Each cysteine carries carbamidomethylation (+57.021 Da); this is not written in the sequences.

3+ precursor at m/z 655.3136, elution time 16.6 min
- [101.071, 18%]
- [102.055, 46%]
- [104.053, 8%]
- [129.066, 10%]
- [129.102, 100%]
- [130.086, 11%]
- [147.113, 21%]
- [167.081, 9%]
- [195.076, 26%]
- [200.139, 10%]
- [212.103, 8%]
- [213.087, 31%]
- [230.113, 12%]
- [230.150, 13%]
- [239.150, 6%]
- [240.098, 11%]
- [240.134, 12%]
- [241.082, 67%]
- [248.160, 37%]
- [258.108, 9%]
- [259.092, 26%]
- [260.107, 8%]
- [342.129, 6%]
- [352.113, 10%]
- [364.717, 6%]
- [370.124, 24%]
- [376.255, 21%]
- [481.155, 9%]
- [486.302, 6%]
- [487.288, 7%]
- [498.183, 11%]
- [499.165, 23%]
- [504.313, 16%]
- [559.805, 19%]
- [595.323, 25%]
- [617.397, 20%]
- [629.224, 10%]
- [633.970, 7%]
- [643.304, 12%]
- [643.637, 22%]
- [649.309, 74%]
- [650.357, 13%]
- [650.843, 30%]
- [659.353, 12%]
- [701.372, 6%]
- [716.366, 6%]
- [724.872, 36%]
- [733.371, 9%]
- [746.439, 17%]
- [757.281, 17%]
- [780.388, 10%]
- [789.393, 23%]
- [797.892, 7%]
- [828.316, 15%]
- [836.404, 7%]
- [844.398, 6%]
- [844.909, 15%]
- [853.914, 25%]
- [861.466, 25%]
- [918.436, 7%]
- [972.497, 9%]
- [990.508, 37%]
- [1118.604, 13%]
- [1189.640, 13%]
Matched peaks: 101.071 [a1], 102.055 [E immonium], 104.053 [M immonium], 129.102 [y1-H2O], 130.086 [y1-NH3], 147.113 [y1], 200.139 [AK internal], 230.113 [a2], 230.150 [y2-H2O], 240.098 [b2-H2O], 241.082 [b2-NH3], 248.160 [y2], 258.108 [b2], 259.092 [EE internal], 260.107 [MQ internal], 364.717 [y6-H2O²⁺], 370.124 [b3-NH3], 376.255 [y3], 486.302 [y4-H2O], 487.288 [y4-NH3], 498.183 [b4-H2O], 499.165 [b4-NH3], 504.313 [y4], 559.805 [y9²⁺], 595.323 [y10²⁺], 617.397 [y5], 629.224 [b5-H2O], 649.309 [precursor-H2O³⁺], 650.843 [y11-NH3²⁺], 659.353 [y11²⁺], 716.366 [y12-NH3²⁺], 724.872 [y12²⁺], 746.439 [y6], 757.281 [b6-H2O], 780.388 [y13-H2O²⁺], 789.393 [y13²⁺], 828.316 [b7-H2O], 844.909 [y14-H2O²⁺], 853.914 [y14²⁺], 861.466 [y7], 918.436 [y15²⁺], 972.497 [y8-H2O], 990.508 [y8], 1118.604 [y9], 1189.640 [y10]
Possible sequences:
- QEEEMQAKEDELQKTK, 0.99
Molecular formula: C80H134N22O33S
Precursor mass error: -0.7 ppm
Share of listed intensity explained: 82%
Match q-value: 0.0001
Taxon: Homo sapiens
Order taken from the database: none

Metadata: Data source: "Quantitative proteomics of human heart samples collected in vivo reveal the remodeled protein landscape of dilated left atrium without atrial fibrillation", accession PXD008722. Taxon: Homo sapiens. The sample: material: right atrium biopsy; clinical group: mitral valve regurgitation; fraction: 4. Proteolysis was carried out with trypsin. Measured on Q Exactive (HCD).